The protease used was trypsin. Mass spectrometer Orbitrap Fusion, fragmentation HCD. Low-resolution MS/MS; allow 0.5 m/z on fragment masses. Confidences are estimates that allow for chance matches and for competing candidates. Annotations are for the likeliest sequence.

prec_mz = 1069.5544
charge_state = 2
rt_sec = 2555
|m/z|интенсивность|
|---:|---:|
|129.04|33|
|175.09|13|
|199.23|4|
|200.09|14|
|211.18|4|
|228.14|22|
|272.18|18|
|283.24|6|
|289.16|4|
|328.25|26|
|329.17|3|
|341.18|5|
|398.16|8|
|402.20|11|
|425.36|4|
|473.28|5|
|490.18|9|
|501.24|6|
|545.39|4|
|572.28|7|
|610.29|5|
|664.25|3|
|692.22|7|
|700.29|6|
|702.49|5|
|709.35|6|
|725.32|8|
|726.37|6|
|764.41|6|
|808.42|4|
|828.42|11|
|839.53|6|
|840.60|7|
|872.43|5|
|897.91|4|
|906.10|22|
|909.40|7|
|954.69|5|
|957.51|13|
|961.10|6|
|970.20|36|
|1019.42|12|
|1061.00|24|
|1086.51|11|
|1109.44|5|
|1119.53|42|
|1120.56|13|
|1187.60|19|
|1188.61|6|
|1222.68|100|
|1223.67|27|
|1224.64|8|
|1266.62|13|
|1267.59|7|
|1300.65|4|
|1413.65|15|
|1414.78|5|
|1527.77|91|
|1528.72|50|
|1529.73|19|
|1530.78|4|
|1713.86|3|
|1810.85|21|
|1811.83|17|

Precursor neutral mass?
Take the m/z, subtract 1.00728, multiply what remains by 2, and you get 2137.094 Da.

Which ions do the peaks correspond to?
y1 +R at 175.09, y5 at 709.35, y6 +V at 808.42, y7 +T at 909.40, y9 +PL at 1119.53, y10 +F at 1266.62, y11 +F at 1413.65, y12 +D at 1528.72, y14 +GQ at 1713.86, y15 +P at 1810.85, y15^2 at 906.10, y16^2 +K at 970.20, b2 +KA at 200.09, b3 +K at 328.25, b4 +P at 425.36, b6 +GQ at 610.29, b7 +D at 725.32, b8 +F at 872.43, b9 +F at 1019.42, y5-17 at 692.22, y16-18^2 at 961.10, y9 13C at 1120.56, y10 13C at 1267.59, y11 13C at 1414.78, y12 13C at 1529.73, y15 13C at 1811.83

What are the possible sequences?
KAKPGQDFFPLTVNYQER (almost certain, 99%)

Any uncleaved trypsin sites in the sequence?
It contains 1, located after K1.

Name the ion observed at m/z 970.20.
The signal at m/z 970.20 is annotated y16^2: the last 16 residues (KPGQDFFPLTVNYQER), charge 2+.

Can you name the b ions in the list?
b2, b3, b4, b6, b7, b8 and b9.

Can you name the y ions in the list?
y1, y5, y6, y7, y9, y10, y11, y12, y14, y15 and y16.